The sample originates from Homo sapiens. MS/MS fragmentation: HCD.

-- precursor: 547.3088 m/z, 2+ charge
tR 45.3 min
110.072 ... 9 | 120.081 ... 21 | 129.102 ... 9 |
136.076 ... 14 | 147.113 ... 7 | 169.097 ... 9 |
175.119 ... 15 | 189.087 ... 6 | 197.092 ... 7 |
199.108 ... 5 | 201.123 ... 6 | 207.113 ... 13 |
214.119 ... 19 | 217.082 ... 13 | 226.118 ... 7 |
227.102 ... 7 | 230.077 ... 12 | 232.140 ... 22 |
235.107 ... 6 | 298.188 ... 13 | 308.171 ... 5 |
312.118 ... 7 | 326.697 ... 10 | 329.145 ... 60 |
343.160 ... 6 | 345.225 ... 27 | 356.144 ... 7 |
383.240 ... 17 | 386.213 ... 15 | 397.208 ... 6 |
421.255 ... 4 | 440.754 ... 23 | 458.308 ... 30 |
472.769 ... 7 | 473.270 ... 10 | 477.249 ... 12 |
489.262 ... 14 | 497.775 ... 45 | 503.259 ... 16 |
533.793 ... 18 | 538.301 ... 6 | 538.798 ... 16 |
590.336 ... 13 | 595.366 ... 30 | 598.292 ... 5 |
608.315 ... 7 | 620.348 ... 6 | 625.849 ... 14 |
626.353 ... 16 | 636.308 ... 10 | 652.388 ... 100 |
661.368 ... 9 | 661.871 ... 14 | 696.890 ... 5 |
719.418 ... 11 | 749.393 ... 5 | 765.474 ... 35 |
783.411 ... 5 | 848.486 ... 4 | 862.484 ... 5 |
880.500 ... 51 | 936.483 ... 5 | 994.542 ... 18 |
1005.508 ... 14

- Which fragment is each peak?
  110.072 → imm(H)
175.119 → y1
197.092 → b2-NH3
214.119 → b2
230.077 → int. ND
232.140 → y2
298.188 → y5 2+
308.171 → int. LGH
312.118 → b3-NH3
326.697 → y6 2+
329.145 → b3
343.160 → int. NDL
345.225 → y3
383.240 → y7 2+
421.255 → int. LGHL
440.754 → y8 2+
458.308 → y4
489.262 → y9-NH3 2+
497.775 → y9 2+
538.301 → p-H2O 2+
538.798 → p-NH3 2+
595.366 → y5
608.315 → a6
636.308 → b6
652.388 → y6
749.393 → b7
765.474 → y7
862.484 → b8
880.500 → y8
994.542 → y9

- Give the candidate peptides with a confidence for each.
  VNDLGHLLGR
Reliability: near certain
Other candidates: none

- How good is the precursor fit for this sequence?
  Calculation gives m/z 547.3093, hence an error of -0.9 ppm.